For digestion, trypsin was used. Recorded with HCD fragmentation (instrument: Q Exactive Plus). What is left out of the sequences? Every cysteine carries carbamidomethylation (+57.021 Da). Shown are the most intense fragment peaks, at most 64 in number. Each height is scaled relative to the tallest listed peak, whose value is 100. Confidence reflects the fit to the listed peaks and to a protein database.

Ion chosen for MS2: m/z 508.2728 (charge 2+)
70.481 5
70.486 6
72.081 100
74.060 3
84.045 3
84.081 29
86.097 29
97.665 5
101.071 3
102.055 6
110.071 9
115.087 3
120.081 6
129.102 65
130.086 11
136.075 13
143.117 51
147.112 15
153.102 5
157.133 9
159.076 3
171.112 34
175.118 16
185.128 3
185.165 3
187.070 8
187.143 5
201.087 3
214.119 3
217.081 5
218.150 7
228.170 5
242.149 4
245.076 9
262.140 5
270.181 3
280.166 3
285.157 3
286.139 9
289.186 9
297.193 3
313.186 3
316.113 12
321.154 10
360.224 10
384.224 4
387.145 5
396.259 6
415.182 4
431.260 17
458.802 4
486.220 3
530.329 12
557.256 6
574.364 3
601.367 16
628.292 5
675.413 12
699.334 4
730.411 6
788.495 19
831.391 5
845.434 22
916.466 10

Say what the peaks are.
147.112 [y1], 218.150 [y2], 289.186 [y3], 360.224 [y4], 431.260 [y5], 530.329 [y6], 601.367 [y7], 730.411 [y8], 845.434 [y9], 916.466 [y10], 171.112 [b2], 286.139 [b3], 415.182 [b4], 486.220 [b5], 129.102 [y1-H2O], 130.086 [y1-NH3], 153.102 [b2-H2O], 143.117 [a2], 159.076 [internal AD-CO], 187.070 [internal AD], 201.087 [internal EA], 214.119 [internal AAA], 217.081 [internal DE-CO], 242.149 [internal AVA], 245.076 [internal DE], 285.157 [internal AAAA], 313.186 [internal AVAA], 316.113 [internal ADE], 72.081 [Imm-V], 84.045 [Imm-E-H2O], 84.081 [Imm-K-NH3], 102.055 [Imm-E]

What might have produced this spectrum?
* VADEAVAAAAK [99%]